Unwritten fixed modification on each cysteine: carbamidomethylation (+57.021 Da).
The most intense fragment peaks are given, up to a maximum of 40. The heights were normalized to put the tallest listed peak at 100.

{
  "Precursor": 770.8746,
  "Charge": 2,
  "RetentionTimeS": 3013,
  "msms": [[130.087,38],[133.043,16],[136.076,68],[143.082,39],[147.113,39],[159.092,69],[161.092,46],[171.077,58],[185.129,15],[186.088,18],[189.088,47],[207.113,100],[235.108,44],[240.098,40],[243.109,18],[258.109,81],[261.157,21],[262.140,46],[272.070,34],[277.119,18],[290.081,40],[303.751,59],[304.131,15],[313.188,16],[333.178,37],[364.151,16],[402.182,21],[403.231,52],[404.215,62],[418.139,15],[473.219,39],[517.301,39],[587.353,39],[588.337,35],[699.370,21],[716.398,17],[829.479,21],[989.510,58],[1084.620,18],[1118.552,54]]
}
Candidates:
  TSSFECIQAIAAN(deam)K [near certain]
Modified residues: deamidation on N13 | Chemical formula: C65H105N17O24S | Precursor mass error: +7.0 ppm | Matched intensity: 72% | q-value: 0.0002 | Species: Equus caballus
Labelled peaks:
130.087  y1-NH3
133.043  imm(C(cam))
143.082  int. AA
147.113  y1
161.092  a2
171.077  b2-H2O
185.129  int. AI
189.088  b2
207.113  int. SF-CO
235.108  int. SF
258.109  b3-H2O
262.140  y2
272.070  int. EC-H2O
277.119  int. FE
290.081  int. EC
313.188  int. IQA
333.178  y3
364.151  int. SFE
402.182  int. CIQ
404.215  y4
473.219  int. CIQA
517.301  y5
588.337  y6
699.370  y7-NH3
716.398  y7
829.479  y8
989.510  y9
1118.552  y10

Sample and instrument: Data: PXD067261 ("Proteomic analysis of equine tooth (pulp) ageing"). Sample species: Equus caballus. Sample conditions: material: dental pulp of cheek tooth; extract: guanidine hydrochloride extract. Protease used: trypsin. Mass spectrometer used: Q Exactive HF.